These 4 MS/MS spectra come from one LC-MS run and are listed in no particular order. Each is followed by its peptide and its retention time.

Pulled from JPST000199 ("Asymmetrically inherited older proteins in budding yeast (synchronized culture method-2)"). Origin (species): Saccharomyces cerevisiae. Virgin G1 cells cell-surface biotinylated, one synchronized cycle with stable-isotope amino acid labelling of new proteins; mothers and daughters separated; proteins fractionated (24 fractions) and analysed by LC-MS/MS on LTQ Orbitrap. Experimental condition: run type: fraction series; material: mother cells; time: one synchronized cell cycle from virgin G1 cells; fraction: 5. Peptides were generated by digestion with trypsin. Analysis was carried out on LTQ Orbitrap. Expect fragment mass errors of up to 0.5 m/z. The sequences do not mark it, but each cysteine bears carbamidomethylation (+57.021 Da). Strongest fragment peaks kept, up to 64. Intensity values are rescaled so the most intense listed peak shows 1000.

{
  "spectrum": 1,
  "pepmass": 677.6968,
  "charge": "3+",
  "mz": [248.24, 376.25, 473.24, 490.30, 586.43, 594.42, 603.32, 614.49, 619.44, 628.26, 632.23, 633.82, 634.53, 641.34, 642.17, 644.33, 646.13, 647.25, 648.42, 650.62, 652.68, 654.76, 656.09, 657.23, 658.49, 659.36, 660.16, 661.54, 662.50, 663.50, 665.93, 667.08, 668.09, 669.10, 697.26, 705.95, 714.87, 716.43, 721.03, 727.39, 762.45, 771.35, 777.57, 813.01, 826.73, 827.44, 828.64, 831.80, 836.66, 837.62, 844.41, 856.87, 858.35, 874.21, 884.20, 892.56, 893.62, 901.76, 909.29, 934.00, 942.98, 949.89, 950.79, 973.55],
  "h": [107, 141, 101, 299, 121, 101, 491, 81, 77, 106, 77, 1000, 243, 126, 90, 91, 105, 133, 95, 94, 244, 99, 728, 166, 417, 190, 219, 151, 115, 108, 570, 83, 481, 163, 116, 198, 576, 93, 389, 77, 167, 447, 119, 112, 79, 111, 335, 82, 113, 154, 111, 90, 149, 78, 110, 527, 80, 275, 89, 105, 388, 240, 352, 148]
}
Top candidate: KEENILMSIEQLLNGATK
Conf.: 0.99
Peak identities:
248.24,y2
376.25,y4
490.30,y5
594.42,b10++
603.32,y6
614.49,b5
658.49,b11++
714.87,b12++
716.43,y7
727.39,b6
771.35,b13++
827.44,y8-NH3
828.64,b14++
844.41,y8
856.87,b15++
858.35,b7
892.56,b16++
942.98,b17++
973.55,y9
Recorded at 125.3 min

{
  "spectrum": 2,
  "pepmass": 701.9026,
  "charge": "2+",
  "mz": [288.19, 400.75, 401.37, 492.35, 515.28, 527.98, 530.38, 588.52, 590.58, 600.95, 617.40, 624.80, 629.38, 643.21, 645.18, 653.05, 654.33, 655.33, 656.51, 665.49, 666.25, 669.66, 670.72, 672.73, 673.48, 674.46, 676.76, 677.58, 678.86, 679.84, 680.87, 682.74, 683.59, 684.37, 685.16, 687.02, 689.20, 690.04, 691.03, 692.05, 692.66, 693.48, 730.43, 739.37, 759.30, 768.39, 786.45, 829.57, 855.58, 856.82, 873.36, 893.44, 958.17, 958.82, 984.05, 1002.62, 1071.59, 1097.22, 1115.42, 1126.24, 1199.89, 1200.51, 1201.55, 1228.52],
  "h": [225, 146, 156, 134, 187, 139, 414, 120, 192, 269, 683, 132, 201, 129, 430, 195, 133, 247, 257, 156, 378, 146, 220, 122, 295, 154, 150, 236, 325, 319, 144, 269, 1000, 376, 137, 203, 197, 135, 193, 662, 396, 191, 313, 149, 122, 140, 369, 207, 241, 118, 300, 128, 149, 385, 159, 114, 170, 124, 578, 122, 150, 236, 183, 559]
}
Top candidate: SMLIEVISELLR
Conf.: 0.99
Peak identities:
288.19,y2
401.37,y3
530.38,y4
617.40,y5
655.33,b6-H2O
673.48,b6
674.46,b6 M+1
692.66,precursor-H2O++
730.43,y6
768.39,b7-H2O
786.45,b7
829.57,y7
855.58,b8-H2O
873.36,b8
958.82,y8
1002.62,b9
1071.59,y9
1115.42,b10
1228.52,b11
Recorded at 134.2 min

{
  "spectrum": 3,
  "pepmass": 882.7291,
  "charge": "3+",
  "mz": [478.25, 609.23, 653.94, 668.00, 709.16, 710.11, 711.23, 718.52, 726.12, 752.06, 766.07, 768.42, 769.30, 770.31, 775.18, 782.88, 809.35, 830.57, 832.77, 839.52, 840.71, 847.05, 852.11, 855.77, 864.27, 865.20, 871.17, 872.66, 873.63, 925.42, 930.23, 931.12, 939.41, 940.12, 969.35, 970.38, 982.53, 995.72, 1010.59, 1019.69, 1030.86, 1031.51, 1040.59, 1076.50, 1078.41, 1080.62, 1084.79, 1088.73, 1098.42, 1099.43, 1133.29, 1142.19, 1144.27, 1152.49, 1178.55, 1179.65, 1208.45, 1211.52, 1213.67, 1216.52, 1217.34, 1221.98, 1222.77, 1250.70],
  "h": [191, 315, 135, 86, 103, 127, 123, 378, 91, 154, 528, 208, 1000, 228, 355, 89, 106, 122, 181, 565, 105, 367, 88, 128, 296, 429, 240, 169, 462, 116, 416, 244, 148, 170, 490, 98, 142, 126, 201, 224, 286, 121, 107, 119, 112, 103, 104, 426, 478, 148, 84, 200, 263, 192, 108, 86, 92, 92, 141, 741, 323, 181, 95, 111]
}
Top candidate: LTGAQDAMGHPVQEIESLCMNCGK
Conf.: 0.99
Peak identities:
478.25,y4
609.23,y5
653.94,b13++
718.52,b14++
766.07,b15-H2O++
769.30,y6
775.18,b15++
832.77,y14++
839.52,b16++
930.23,y16++
939.41,b18++
969.35,y8
970.38,y8 M+1
982.53,b10
995.72,y17++
1019.69,b19++
1030.86,y18++
1088.73,y19++
1098.42,y9
1099.43,y9 M+1
1142.19,b21++
1152.49,y20++
1178.55,b12
1179.65,b12 M+1
1211.52,y10
1216.52,y22++
1221.98,b22++
1250.70,b23++
Recorded at 90.0 min

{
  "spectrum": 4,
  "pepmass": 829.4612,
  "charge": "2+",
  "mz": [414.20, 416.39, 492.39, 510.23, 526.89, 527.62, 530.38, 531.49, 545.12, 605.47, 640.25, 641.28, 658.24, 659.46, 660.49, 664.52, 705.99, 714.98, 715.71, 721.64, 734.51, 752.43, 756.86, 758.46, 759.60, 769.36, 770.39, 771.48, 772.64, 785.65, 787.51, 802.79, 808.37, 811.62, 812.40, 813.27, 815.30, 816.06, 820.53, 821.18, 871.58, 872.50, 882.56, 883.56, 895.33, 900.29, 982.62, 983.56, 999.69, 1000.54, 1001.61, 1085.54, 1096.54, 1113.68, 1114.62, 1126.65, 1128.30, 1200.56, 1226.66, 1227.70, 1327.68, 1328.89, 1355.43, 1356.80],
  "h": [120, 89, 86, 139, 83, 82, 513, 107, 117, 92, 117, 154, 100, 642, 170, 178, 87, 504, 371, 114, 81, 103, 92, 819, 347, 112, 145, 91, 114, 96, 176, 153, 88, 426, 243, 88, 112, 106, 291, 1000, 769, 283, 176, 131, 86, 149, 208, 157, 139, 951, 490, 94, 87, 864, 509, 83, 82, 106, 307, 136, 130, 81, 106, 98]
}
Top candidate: NDTTLLEIVENLKR
Conf.: 0.99
Peak identities:
414.20,b4-H2O
416.39,y3
530.38,y4
531.49,y4 M+1
641.28,b6-NH3
658.24,b6
659.46,y5
660.49,y5 M+1
664.52,y11++
714.98,y12++
758.46,y6
759.60,y6 M+1
769.36,b7-H2O
770.39,b7-NH3
771.48,b7-NH3 M+1
772.64,y13++
787.51,b7
820.53,precursor-H2O++
871.58,y7
872.50,y7 M+1
882.56,b8-H2O
982.62,y8-H2O or b9-NH3
999.69,b9
1000.54,y8
1001.61,y8 M+1
1113.68,y9
1114.62,y9 M+1
1226.66,y10
1227.70,y10 M+1
1327.68,y11 or a12
Recorded at 106.0 min